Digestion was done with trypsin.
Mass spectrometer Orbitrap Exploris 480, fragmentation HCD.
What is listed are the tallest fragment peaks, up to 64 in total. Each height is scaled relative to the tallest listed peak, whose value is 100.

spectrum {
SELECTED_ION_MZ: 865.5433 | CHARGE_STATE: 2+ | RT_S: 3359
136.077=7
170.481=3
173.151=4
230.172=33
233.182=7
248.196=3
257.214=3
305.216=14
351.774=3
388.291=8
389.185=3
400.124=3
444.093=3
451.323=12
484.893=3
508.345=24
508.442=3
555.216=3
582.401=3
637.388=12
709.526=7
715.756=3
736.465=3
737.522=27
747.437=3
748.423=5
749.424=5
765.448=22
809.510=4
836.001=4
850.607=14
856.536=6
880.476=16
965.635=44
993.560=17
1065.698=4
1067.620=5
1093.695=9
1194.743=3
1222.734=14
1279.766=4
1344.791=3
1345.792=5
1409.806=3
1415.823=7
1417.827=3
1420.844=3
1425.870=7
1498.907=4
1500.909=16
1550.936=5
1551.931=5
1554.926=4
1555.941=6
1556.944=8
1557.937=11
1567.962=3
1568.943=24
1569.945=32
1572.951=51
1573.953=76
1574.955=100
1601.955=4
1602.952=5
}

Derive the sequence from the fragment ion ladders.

At charge 2+, a precursor m/z of 865.5433 gives a neutral mass of 1729.072 Da.

From a start of water plus a proton (19.018), the y ions read from the C-terminal end:
y1 451.323: +432.305 = K(+304.21)
y2 508.345: +57.022 = G
y3 637.388: +129.043 = E
y4 765.448: +128.060 = Q
y5 880.476: +115.028 = D
y6 993.560: +113.084 = L/I
Mass difference, last y ion to MH+: 736.52 = K(+304.21) with the terminal +304.21

The b series is read from the N-terminus and starts from a proton (1.007):
b1 737.522: +736.515 = K(+304.21) with the terminal +304.21
b2 850.607: +113.085 = L/I
b3 965.635: +115.028 = D
b4 1093.695: +128.060 = Q
b5 1222.734: +129.039 = E
b6 1279.766: +57.032 = G
Subtract the last b ion from the whole peptide (MH+, less water): 432.30 = K(+304.21)

Sequence matched: (tmtpro)-K(tmtpro)IDQEGK(tmtpro) (theoretical mass 1729.056 Da). These steps cannot tell L from I.

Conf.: 0.99
Assignments: 305.216 [cleaved tag], 451.323 [y1], 508.345 [y2], 637.388 [y3], 709.526 [a1], 737.522 [b1], 747.437 [y4-H2O], 748.423 [y4-NH3], 765.448 [y4], 850.607 [b2], 856.536 [parent-H2O 2+], 880.476 [y5], 965.635 [b3], 993.560 [y6], 1065.698 [a4], 1093.695 [b4], 1194.743 [a5], 1222.734 [b5], 1279.766 [b6]